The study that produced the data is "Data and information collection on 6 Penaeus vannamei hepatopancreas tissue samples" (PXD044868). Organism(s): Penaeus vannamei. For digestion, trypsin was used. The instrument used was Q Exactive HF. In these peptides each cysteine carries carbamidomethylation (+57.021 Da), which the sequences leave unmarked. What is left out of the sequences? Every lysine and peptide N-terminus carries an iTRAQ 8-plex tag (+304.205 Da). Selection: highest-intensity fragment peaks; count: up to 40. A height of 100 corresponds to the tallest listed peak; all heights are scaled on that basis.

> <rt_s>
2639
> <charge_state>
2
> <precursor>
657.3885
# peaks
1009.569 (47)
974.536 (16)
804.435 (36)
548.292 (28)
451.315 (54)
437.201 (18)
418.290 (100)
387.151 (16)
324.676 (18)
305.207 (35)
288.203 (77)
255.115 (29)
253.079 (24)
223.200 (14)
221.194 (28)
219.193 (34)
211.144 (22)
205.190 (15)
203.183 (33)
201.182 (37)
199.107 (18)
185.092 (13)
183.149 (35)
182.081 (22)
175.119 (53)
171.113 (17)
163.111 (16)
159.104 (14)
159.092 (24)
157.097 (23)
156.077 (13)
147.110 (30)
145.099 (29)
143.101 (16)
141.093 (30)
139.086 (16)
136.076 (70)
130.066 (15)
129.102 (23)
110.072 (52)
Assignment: PALLPDDLR
Posterior probability: 0.30
Other candidates: n/a
Observed mass: 1312.762 Da
Ions assigned: 288.203 = y2; 175.119 = y1